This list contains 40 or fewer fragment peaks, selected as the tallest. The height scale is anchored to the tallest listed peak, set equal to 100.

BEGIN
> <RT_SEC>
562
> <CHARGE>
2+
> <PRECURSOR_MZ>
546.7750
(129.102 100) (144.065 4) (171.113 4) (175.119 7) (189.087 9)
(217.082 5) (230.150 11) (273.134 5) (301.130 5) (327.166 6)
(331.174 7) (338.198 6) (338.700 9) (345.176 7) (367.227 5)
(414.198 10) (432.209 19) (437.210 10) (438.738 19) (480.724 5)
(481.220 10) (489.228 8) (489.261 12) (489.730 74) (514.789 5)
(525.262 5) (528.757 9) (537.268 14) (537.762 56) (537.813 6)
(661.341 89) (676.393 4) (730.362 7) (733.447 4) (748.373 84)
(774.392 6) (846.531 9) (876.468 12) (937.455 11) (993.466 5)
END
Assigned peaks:
175.119 y1
661.341 y5
331.174 y5++
748.373 y6
876.468 y7
438.738 y7++
489.261 y8++
217.082 b2
345.176 b3
432.209 b4
730.362 y6-H2O
327.166 b3-H2O
414.198 b4-H2O
189.087 a2
230.150 int TK
Ranked matches:
1. DTKSPQFNR (prob. 0.99)
Modifications: none
Molecular formula: C46H73N15O16
Matched intensity: 44%
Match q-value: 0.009
Order not shown by the fragments: P5-N8

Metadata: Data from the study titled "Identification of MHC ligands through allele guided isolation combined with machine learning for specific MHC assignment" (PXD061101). The sample was sourced from Homo sapiens. Conditions of this sample: strain: LP-1; material: cell line MHC class I immunopeptides; extract: sequential acetonitrile elution (mix). Which protease was used? None; the peptides were measured undigested. Spectra from Q Exactive, fragmentation method HCD.